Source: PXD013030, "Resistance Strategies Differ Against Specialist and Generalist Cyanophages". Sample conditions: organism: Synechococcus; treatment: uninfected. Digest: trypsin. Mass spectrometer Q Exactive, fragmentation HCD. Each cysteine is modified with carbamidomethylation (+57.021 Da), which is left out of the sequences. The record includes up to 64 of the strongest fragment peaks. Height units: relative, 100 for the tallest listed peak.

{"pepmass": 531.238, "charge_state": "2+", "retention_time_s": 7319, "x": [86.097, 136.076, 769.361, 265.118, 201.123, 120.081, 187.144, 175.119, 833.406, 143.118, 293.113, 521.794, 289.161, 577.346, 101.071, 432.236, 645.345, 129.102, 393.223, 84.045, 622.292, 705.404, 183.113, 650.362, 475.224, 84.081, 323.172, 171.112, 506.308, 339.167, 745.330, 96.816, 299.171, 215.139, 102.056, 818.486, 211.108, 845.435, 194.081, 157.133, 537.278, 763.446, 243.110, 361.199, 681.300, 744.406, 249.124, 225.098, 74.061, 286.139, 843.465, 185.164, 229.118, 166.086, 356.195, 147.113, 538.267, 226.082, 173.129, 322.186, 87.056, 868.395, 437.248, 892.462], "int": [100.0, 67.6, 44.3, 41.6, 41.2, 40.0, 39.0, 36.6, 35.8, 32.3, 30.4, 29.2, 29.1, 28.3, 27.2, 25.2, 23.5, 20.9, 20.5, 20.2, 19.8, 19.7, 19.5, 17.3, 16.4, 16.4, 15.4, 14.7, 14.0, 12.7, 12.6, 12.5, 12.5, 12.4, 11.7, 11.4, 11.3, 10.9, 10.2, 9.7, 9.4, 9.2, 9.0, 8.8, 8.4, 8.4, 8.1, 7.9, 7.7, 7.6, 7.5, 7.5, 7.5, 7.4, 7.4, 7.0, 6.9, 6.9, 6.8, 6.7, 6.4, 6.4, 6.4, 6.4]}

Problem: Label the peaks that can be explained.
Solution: 175.12 [y_1] | 289.16 [y_2] | 475.22 [y_4] | 622.29 [y_5] | 769.36 [y_6] | 293.11 [b_2] | 265.12 [a_2] | 84.05 [immonium E-18] | 87.06 [immonium N] | 102.06 [immonium E] | 120.08 [immonium F] | 136.08 [immonium Y]

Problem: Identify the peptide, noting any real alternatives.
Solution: YEFFADNR, firm
Likely also present: QNLQAIAFR/2 at m/z 530.80, with 243.11 [b_2] | 322.19 [y_2] | 356.20 [b_3] | 393.22 [y_3] | 506.31 [y_4] | 577.35 [y_5] | 705.40 [y_6] | 818.49 [y_7]